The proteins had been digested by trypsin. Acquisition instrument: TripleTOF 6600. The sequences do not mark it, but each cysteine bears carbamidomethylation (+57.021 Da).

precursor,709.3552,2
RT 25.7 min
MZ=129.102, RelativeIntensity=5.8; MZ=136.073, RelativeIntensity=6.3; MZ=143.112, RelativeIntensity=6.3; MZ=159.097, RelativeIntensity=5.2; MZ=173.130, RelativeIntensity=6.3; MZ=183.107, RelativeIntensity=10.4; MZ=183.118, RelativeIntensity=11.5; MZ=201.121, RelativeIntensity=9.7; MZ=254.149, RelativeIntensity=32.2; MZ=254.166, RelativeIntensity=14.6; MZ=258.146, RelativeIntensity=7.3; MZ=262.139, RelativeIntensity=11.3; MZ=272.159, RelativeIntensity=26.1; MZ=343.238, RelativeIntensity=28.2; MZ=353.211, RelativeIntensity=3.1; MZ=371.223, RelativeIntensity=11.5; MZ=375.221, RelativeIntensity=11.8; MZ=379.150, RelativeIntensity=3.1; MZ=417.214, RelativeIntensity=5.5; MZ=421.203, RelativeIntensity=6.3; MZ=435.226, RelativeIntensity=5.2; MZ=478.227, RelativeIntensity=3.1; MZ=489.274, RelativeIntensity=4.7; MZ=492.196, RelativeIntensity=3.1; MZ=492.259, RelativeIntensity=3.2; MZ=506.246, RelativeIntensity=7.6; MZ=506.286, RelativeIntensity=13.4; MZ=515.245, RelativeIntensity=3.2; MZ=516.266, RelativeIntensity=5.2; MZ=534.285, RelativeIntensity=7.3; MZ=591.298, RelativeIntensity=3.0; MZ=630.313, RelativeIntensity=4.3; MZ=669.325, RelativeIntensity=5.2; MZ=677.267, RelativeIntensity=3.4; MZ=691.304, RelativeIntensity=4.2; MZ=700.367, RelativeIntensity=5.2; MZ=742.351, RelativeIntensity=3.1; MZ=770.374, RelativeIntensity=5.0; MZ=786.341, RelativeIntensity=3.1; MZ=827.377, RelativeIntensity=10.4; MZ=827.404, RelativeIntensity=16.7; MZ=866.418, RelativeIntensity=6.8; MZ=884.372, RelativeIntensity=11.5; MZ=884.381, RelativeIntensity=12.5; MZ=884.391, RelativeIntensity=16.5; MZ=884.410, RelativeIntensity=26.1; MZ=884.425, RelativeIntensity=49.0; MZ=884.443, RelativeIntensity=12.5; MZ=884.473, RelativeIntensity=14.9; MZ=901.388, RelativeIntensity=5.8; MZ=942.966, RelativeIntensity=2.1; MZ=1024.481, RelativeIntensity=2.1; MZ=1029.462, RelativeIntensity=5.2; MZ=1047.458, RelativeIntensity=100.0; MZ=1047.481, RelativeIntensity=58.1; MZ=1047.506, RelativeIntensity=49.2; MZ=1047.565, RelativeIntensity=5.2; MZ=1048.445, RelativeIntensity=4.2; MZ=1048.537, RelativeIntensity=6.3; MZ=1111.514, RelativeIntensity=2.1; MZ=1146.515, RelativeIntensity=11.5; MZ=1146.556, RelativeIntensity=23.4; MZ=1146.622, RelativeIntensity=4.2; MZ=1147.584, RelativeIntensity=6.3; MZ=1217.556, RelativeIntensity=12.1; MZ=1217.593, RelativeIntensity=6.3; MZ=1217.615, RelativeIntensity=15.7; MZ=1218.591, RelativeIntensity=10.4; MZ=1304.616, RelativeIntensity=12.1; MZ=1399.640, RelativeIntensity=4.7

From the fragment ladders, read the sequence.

The precursor ion at m/z 709.3552 carries charge 2+, so its neutral mass is 1416.696 Da.

Beginning at water plus a proton (19.018), read the y ions from the C-terminus:
y2 262.139: +243.121 = a gap (could be D + K, or R + S, in either order)
y3 375.221: +113.082 = L/I
y4 506.246: +131.025 = M
y5 669.325: +163.079 = Y
y6 770.374: +101.049 = T
y7 827.404: +57.030 = G
y8 884.425: +57.021 = G
y9 1047.481: +163.056 = Y
y10 1146.556: +99.075 = V
y11 1217.593: +71.037 = A
y12 1304.616: +87.023 = S
Delta (MH+ - last y): 113.09 = L/I

b series from the N-terminal end, starting value H+ (1.007):
b2 201.121: +200.114 = a gap (could be L/I + S, or T + V, in either order)
b3 272.159: +71.038 = A
b4 371.223: +99.064 = V
b5 534.285: +163.062 = Y
b6 591.298: +57.013 = G

What the steps support is LSAVYGGTYML[gap 243.121]; they leave the rest open. I and L are not distinguished.

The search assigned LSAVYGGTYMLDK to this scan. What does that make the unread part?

243.121 = DK (calculated 243.122)
Peptide mass: 1416.696 Da (calculated).

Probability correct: 0.99
Annotation:
mz,ion
1047.481,y9
884.425,y8
254.149,b3-H2O
343.238,a4
272.159,b3
1146.556,y10
827.404,y7
1304.616,y12
375.221,y3
183.118,b2-H2O
371.223,b4
262.139,y2
201.121,b2
506.246,y4
258.146,int SAV
534.285,b5
866.418,y8-H2O
136.073,Y immonium
173.130,a2
421.203,int SAVY
1217.593,y11
129.102,y1-H2O
700.367,precursor-H2O^2
516.266,b5-H2O
669.325,y5
1029.462,y9-H2O
770.374,y6
630.313,b7-H2O
515.245,y9-H2O^2
353.211,b4-H2O
591.298,b6